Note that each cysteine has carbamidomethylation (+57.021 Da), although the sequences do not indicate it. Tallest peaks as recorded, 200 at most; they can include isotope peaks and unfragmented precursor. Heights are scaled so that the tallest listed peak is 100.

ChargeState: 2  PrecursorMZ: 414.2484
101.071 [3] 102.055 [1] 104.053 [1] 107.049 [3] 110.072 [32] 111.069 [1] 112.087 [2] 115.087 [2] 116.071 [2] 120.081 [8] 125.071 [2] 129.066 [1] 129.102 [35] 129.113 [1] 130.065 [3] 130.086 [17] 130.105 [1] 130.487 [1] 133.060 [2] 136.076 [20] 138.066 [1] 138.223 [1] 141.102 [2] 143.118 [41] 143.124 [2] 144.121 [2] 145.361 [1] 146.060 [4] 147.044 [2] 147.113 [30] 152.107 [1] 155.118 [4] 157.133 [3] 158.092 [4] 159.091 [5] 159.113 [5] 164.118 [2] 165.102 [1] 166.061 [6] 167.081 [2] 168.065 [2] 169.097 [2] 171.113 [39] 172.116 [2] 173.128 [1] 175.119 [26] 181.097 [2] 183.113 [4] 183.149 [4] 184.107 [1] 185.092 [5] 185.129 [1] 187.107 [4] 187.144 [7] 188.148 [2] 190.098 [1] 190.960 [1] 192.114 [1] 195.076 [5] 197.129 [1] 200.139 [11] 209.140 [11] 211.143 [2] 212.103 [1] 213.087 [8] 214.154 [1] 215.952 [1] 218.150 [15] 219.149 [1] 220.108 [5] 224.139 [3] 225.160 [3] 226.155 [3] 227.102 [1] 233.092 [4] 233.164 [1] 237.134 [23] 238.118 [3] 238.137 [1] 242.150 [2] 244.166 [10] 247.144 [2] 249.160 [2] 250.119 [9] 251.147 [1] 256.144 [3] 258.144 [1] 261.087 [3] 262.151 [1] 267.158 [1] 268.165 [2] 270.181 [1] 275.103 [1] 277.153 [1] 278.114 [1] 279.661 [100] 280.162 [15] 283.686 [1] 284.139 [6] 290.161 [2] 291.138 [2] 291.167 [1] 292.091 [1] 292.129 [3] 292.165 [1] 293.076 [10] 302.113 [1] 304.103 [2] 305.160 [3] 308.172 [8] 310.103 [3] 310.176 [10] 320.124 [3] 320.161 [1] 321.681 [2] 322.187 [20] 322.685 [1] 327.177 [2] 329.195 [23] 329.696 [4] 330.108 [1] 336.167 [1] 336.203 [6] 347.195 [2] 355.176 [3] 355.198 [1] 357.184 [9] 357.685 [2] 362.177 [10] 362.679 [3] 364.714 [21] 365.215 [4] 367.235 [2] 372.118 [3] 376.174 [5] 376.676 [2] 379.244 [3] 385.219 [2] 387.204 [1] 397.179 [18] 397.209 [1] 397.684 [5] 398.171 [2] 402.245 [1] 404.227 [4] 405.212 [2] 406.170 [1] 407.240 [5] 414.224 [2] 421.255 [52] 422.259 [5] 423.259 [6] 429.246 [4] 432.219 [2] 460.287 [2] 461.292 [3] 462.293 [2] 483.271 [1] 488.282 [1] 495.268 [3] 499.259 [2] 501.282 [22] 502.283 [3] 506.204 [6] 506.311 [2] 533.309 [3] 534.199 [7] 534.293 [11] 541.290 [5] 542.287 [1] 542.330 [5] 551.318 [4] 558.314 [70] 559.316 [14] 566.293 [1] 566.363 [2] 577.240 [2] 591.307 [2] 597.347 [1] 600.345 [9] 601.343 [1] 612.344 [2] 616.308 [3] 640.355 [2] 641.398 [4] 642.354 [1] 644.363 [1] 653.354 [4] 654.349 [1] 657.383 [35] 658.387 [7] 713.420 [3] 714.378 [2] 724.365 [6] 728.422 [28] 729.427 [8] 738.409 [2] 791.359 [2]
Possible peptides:
1) VAVHVFR	high
Elemental formula: C39H62N12O8
Calculated monoisotopic mass: 826.4814 Da
Precursor error: +1.1 ppm
Protein: Transthyretin (TTR, P02766)
Organism: Homo sapiens
Stretches of unproven order: none
Ions assigned:
mz,ion
279.661,y4(2+)
558.314,y4
421.255,y3
143.118,a2
171.113,b2
657.383,y5
110.072,imm H
728.422,y6
175.119,y1
237.134,internal-VH
329.195,y5(2+)
364.714,y6(2+)
322.187,y2
280.162,y4(2+)+i
559.316,y4+i
209.140,internal-VH-28
729.427,y6+i
120.081,imm F
308.172,internal-AVH
658.387,y5+i
336.203,internal-VHV
422.259,y3+i
541.290,y4-17
407.240,b4
365.215,y6(2+)+i
329.696,y5(2+)+i
404.227,y3-17
158.092,y1-17
379.244,a4
305.160,y2-17
112.087,imm R-17
172.116,b2+i
247.144,internal-VF
144.121,a2+i
506.311,b5
640.355,y5-17
238.137,internal-VH+i
270.181,b3
483.271,internal-VHVF
129.113,imm R
219.149,internal-VF-28

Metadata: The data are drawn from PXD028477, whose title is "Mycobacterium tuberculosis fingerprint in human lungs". The study covers Homo sapiens and Mycobacterium tuberculosis H37Rv. Recorded for this sample: material: exhaled breath condensate; extract: total protein, trypsin digest. Proteins were cut into peptides with trypsin. Acquired on Q Exactive HF-X.